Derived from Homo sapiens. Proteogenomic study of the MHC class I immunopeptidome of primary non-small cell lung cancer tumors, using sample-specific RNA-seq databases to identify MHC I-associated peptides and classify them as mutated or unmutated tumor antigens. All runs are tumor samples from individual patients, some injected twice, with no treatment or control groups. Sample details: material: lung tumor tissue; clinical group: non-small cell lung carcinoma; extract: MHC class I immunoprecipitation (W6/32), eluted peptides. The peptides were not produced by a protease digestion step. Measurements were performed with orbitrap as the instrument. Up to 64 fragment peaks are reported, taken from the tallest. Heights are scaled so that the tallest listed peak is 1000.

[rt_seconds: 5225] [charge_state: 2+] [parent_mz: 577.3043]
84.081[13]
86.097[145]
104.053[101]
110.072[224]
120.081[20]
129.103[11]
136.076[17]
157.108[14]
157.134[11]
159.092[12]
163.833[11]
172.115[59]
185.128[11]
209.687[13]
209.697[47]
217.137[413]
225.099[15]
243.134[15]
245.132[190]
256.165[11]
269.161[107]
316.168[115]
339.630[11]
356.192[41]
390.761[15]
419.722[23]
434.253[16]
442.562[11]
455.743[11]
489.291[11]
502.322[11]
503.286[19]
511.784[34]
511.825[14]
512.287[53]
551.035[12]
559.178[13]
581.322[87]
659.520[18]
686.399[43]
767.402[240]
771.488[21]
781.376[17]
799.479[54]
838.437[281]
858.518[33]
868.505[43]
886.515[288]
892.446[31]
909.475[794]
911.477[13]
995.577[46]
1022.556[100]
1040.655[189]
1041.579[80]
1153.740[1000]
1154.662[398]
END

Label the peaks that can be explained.
84.081 imm K-NH3
86.097 imm L/I
104.053 imm M
120.081 imm F
129.103 y1-H2O
157.134 internal-LA-CO
159.092 imm W
185.128 internal-LA
217.137 a2
245.132 b2
256.165 internal-LAA
316.168 b3
419.722 y6++
434.253 y3
511.784 y8++
581.322 y4
767.402 y5
838.437 y6
892.446 y7-NH3
909.475 y7
1022.556 y8

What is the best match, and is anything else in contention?
MLAAWFRMK (confidence 99%)
Further peaks fit a co-eluting peptide: RLPAFTLSHL (2+, m/z 577.84): y2 269.161, y3 356.192, b6 686.399, b7 799.479, b8 886.515